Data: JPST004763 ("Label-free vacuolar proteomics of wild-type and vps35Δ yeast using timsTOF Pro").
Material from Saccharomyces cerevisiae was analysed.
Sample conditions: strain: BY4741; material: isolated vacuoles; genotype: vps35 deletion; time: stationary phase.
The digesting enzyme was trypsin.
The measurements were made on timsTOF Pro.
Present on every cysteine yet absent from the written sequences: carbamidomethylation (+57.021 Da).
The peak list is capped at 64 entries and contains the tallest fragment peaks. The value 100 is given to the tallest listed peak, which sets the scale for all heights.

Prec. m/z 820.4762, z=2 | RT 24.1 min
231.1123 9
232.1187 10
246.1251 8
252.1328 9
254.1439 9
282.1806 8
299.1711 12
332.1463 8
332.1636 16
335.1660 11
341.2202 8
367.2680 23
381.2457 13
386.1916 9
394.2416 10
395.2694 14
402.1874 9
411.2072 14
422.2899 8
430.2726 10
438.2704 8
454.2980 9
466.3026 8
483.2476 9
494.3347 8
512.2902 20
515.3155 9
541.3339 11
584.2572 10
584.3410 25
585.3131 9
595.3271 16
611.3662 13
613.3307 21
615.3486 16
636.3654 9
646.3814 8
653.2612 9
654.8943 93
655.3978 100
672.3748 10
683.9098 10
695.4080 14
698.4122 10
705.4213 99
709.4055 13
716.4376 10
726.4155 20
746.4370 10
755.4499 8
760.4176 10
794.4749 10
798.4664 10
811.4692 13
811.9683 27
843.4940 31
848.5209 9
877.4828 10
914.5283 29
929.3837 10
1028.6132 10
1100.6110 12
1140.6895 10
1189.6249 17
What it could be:
#1 VMTPALLAQLSTGLPK | 0.90
Calculated monoisotopic mass: 1638.9379 Da
Error: -0.0 ppm
Bonds covered: 7 of 15
Protein match: Restriction of telomere capping protein 5 (RTC5, Q12108)
Position in protein: 290-305
Protein's organism: Saccharomyces cerevisiae
Precursor neutral mass: 1638.938 Da
Residues the ladder does not order: V1-M2, P4-A5, Q9-S11, T12-K16
Ion assignments:
231.1123 9 b2
232.1187 10 none
246.1251 8 none
252.1328 9 none
254.1439 9 none
282.1806 8 internal-PAL
299.1711 12 none
332.1463 8 none
332.1636 16 b3
335.1660 11 none
341.2202 8 none
367.2680 23 none
381.2457 13 none
386.1916 9 none
394.2416 10 none
395.2694 14 none
402.1874 9 none
411.2072 14 b4-H2O
422.2899 8 none
430.2726 10 none
438.2704 8 none
454.2980 9 none
466.3026 8 internal-PALLA
483.2476 9 none
494.3347 8 none
512.2902 20 none
515.3155 9 y5
541.3339 11 none
584.2572 10 none
584.3410 25 y6-H2O
585.3131 9 y6-NH3
595.3271 16 b6-H2O
611.3662 13 none
613.3307 21 b6
615.3486 16 none
636.3654 9 none
646.3814 8 y13-NH3++
653.2612 9 none
654.8943 93 y13++
655.3978 100 y13++ iso1
672.3748 10 none
683.9098 10 none
695.4080 14 none
698.4122 10 y7-NH3
705.4213 99 y14++
709.4055 13 none
716.4376 10 none
726.4155 20 b7
746.4370 10 none
755.4499 8 none
760.4176 10 none
794.4749 10 none
798.4664 10 none
811.4692 13 precursor-H2O++
811.9683 27 precursor-NH3++
843.4940 31 y8
848.5209 9 none
877.4828 10 none
914.5283 29 y9
929.3837 10 none
1028.6132 10 none
1100.6110 12 none
1140.6895 10 y11
1189.6249 17 none